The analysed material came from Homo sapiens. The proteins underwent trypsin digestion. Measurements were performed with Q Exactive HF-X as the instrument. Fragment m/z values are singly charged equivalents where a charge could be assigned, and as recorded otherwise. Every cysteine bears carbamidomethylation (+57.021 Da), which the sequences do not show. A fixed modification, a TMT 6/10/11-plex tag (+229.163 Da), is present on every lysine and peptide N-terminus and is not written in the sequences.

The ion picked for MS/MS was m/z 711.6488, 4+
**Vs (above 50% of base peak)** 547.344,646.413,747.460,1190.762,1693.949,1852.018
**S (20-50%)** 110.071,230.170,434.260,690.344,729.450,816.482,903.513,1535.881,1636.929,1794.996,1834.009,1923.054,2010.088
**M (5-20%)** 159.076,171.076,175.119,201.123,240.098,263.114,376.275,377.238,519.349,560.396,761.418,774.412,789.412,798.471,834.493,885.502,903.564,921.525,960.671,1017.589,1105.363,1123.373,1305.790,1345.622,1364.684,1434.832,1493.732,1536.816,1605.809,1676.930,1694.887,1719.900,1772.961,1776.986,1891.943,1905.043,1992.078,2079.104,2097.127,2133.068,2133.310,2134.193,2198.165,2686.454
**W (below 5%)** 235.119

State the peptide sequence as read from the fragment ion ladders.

Charge 4+ and m/z 711.6488 put the neutral mass of the precursor at 2842.566 Da.

Reading the y ions from the C-terminus, with water plus a proton (19.018) as the start:
y1 175.119: +156.101 = R
y? 960.671: +785.552 = a gap of unknown composition
y? 1190.762: +230.091 = tentatively E + T, or M + V, order unknown
y? 1305.790: +115.028 = D
y? 1434.832: +129.042 = E
y? 1535.881: +101.049 = T
y? 1636.929: +101.048 = T
y? 1693.949: +57.020 = G
y? 1794.996: +101.047 = T
y? 1852.018: +57.022 = G
y? 1923.054: +71.036 = A
y? 2010.088: +87.034 = S
y? 2097.127: +87.039 = S
y? 2198.165: +101.038 = T
Mass difference, last y ion to MH+: 645.41 = a gap of unknown composition

b ions, from the N-terminus, starting at a proton (1.007):
b1 377.238: +376.231 = F with the terminal +229.16
b2 434.260: +57.022 = G
b3 547.344: +113.084 = L/I
b4 646.413: +99.069 = V
b5 747.460: +101.047 = T
b6 834.493: +87.033 = S
b7 921.525: +87.032 = S

Reading, N- to C-terminus: FGLVTSSAGTGTTED(230.091 Da)(785.552 Da)R (unresolved stretches are given as masses). Each L may be isoleucine.

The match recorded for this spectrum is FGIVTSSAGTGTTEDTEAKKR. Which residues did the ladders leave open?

230.091 Da is TE, whose residues add up to 230.090.
785.552 Da is AK(+229.16)K(+229.16), whose residues add up to 785.553.
The peptide's calculated mass is 2842.564 Da.

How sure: almost certain, 99%
Fragment assignments:
| m/z | ion |
|---|---|
| 159.08 | internal-SA |
| 175.12 | y1 |
| 201.12 | internal-VT |
| 230.17 | intact tag |
| 377.24 | b1 |
| 434.26 | b2 |
| 519.35 | a3 |
| 547.34 | b3 |
| 646.41 | b4 |
| 729.45 | b5-18 |
| 747.46 | b5 |
| 816.48 | b6-18 |
| 834.49 | b6 |
| 903.51 | b7-18 |
| 921.53 | b7 |
| 960.67 | y4 |
| 1190.76 | y6 |
| 1305.79 | y7 |
| 1434.83 | y8 |
| 1535.88 | y9 |
| 1636.93 | y10 |
| 1676.93 | y11-17 |
| 1693.95 | y11 |
| 1776.99 | y12-18 |
| 1795.00 | y12 |
| 1834.01 | y13-18 |
| 1852.02 | y13 |
| 1905.04 | y14-18 |
| 1923.05 | y14 |
| 1992.08 | y15-18 |
| 2010.09 | y15 |
| 2079.10 | y16-18 |
| 2097.13 | y16 |
| 2198.17 | y17 |